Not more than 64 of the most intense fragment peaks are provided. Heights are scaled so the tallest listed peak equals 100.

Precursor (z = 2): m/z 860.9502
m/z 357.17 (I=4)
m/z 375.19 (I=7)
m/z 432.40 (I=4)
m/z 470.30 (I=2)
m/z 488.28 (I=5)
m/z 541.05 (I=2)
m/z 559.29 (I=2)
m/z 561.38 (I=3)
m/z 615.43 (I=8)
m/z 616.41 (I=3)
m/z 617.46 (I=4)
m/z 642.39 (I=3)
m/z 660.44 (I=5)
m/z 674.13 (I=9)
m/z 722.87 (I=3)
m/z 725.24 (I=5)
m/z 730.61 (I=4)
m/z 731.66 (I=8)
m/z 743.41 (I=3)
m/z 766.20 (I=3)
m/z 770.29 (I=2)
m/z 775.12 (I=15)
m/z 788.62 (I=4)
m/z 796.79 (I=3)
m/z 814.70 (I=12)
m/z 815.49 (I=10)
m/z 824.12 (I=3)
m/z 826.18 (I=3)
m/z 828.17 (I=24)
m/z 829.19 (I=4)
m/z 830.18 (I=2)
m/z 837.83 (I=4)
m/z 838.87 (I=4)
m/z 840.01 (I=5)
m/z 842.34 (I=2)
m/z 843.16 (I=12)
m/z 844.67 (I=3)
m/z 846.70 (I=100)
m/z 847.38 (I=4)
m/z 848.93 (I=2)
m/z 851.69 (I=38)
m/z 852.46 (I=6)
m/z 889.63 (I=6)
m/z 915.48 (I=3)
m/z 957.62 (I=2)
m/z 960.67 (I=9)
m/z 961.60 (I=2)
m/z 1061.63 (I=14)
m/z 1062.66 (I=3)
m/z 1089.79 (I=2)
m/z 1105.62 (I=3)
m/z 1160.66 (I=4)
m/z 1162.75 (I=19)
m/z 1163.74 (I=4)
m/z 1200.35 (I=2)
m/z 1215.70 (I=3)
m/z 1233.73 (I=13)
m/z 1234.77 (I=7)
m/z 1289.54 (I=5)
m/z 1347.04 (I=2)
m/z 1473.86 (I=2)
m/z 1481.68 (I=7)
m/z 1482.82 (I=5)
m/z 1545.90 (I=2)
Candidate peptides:
#1 (+57.02)-DSDIATTATKVELATK (70%)
#2 D(+57.02)SDIATTATKVELATK (15%)
Protein match: Large ribosomal subunit protein uL18 (rplR, A6QJ76)
Peak annotations for the first candidate:
b3-18: 357.17
b3: 375.19
y4: 432.40
b4-18: 470.30
b4: 488.28
b5: 559.29
y5: 561.38
y12(2+): 617.46
b6-18: 642.39
y13(2+): 674.13
y14(2+): 731.66
b7-18: 743.41
y15(2+): 775.12
y7: 788.62
precursor-18(2+): 851.69
y8: 889.63
b9-18: 915.48
y9: 960.67
y9+i: 961.60
b10 or y10: 1061.63
b11: 1160.66
y11: 1162.75
y11+i: 1163.74
y12-18: 1215.70
y12: 1233.73
y12+i: 1234.77
b14: 1473.86

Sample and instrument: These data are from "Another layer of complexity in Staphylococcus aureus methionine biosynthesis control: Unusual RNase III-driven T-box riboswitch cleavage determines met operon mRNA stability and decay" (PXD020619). Derived from Staphylococcus aureus subsp. aureus str. Newman. Sample conditions: strain: Newman; material: cells; medium: chemically defined medium without methionine; treatment: methionine addition after methionine deprivation; dose: 10 mM methionine; time: 60 min after methionine addition; method: Orbitrap Elite, label-free. Enzyme used for proteolysis: trypsin. Fragmentation by CID. Fragment tolerance: 0.5 m/z.